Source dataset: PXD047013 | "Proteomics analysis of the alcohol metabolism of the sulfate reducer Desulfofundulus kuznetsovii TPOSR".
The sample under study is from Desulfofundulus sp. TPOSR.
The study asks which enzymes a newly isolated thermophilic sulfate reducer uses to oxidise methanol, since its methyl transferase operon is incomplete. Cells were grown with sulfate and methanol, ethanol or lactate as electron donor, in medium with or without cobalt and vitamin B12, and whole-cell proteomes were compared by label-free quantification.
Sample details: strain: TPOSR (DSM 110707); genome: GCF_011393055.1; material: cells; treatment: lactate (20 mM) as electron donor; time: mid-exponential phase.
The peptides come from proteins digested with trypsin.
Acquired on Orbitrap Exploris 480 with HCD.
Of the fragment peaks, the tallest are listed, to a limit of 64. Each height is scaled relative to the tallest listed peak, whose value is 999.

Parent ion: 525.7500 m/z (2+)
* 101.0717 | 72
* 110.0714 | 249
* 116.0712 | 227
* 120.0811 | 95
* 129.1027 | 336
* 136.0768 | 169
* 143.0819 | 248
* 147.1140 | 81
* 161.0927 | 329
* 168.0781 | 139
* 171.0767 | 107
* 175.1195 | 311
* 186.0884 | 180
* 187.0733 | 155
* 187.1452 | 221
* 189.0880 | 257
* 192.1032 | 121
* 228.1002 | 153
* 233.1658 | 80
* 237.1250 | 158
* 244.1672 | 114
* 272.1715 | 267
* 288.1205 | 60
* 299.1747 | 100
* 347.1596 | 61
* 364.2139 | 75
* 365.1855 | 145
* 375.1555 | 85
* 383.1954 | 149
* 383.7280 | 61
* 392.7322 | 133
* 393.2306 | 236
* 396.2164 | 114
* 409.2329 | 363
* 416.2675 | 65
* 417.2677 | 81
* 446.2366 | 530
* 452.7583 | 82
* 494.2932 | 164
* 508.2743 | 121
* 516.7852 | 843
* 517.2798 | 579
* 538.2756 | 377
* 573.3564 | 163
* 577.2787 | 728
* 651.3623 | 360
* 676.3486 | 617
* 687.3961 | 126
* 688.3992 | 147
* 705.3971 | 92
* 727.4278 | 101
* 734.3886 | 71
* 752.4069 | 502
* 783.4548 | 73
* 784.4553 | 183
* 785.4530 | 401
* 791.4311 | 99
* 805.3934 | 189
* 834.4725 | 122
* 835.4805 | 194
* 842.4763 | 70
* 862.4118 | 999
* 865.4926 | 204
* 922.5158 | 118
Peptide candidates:
- STGEVMGVDR (confidence 0.99)
Formula: C41H71N13O17S
Calculated monoisotopic mass: 1049.4812 Da
Backbone bonds with an ion: 6 of 9
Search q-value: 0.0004
Protein match: Carbamoyl phosphate synthase large chain (carB, A0A1M6J1Q2)
Location: 908-917
Neutral mass: 1049.485 Da
Matched peaks:
* 101.0717 | 72 <?>
* 110.0714 | 249 <?>
* 116.0712 | 227 <?>
* 120.0811 | 95 <?>
* 129.1027 | 336 <?>
* 136.0768 | 169 <?>
* 143.0819 | 248 <?>
* 147.1140 | 81 <?>
* 161.0927 | 329 <a2>
* 168.0781 | 139 <?>
* 171.0767 | 107 <b2-H2O>
* 175.1195 | 311 <y1>
* 186.0884 | 180 <?>
* 187.0733 | 155 <?>
* 187.1452 | 221 <?>
* 189.0880 | 257 <b2>
* 192.1032 | 121 <?>
* 228.1002 | 153 <b3-H2O>
* 233.1658 | 80 <?>
* 237.1250 | 158 <?>
* 244.1672 | 114 <?>
* 272.1715 | 267 <?>
* 288.1205 | 60 <internal-TGE>
* 299.1747 | 100 <?>
* 347.1596 | 61 <a4>
* 364.2139 | 75 <?>
* 365.1855 | 145 <?>
* 375.1555 | 85 <b4>
* 383.1954 | 149 <?>
* 383.7280 | 61 <?>
* 392.7322 | 133 <?>
* 393.2306 | 236 <?>
* 396.2164 | 114 <?>
* 409.2329 | 363 <?>
* 416.2675 | 65 <?>
* 417.2677 | 81 <?>
* 446.2366 | 530 <y4>
* 452.7583 | 82 <?>
* 494.2932 | 164 <?>
* 508.2743 | 121 <?>
* 516.7852 | 843 <?>
* 517.2798 | 579 <?>
* 538.2756 | 377 <?>
* 573.3564 | 163 <?>
* 577.2787 | 728 <y5>
* 651.3623 | 360 <?>
* 676.3486 | 617 <y6>
* 687.3961 | 126 <?>
* 688.3992 | 147 <?>
* 705.3971 | 92 <?>
* 727.4278 | 101 <?>
* 734.3886 | 71 <?>
* 752.4069 | 502 <?>
* 783.4548 | 73 <?>
* 784.4553 | 183 <?>
* 785.4530 | 401 <?>
* 791.4311 | 99 <?>
* 805.3934 | 189 <y7>
* 834.4725 | 122 <?>
* 835.4805 | 194 <?>
* 842.4763 | 70 <?>
* 862.4118 | 999 <y8>
* 865.4926 | 204 <?>
* 922.5158 | 118 <?>
Looks chimeric with: QGLTLEHPR, 2+, precursor 525.79. Ions: 186.0884 b2 | 272.1715 y2 | 299.1747 b3 | 409.2329 y3 | 538.2756 y4 | 651.3623 y5 | 752.4069 y6 | 865.4926 y7 | 922.5158 y8